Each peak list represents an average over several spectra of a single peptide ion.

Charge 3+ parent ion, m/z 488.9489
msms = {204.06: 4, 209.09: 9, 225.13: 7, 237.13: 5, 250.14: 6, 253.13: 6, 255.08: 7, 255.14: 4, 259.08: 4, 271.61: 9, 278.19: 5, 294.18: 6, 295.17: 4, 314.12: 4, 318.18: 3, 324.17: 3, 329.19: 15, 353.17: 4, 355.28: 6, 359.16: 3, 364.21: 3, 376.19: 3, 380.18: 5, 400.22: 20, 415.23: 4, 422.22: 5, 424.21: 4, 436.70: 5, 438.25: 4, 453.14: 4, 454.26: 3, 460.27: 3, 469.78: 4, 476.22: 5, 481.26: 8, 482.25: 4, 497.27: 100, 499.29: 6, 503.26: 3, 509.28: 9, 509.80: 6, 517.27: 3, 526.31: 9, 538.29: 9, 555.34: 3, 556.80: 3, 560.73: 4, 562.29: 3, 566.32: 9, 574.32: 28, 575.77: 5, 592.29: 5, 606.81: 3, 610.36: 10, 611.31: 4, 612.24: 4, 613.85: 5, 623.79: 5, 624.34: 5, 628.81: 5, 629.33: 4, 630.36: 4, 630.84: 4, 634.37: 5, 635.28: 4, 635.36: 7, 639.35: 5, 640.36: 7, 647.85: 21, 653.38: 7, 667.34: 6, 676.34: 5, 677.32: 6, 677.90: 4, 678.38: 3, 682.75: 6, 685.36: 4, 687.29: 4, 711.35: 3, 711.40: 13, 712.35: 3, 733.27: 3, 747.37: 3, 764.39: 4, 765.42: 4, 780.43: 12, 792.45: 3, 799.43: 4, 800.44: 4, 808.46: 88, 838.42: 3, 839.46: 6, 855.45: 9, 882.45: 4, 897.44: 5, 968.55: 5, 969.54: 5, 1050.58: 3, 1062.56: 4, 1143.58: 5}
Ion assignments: 329.19 y3 +GPR, 400.22 y4 +A, 497.27 y5 +P, 610.36 y6 +L, 711.40 y7 +T, 808.46 y8 +P, 1050.58 y10 +NK, 574.32 y11++ +P, 647.85 y12++ +F, 318.18 b3 +GLF, 415.23 b4 +P, 855.45 b8, 968.55 b9 +L, 255.14 y2-NH3, 460.27 y9-NH3++, 639.35 b6-H2O, 838.42 b8-NH3, 538.29 int(PNKPT), 969.54 b9 isotope
Best match: GLFPNKPTLPAGPR [0.99]
Modifications: none | Elemental formula: C68H109N19O17 | Matched intensity: 47% | Protein: Pentatricopeptide repeat-containing protein 10, chloroplastic (PPR10, B8Y6I0) | Residues: 7-20 | Organism: Zea mays | Order not fixed by the main ion series: G1-L2, N5-K6, G12-R14

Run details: Taxon: Zea mays. Spectra were acquired by CID fragmentation.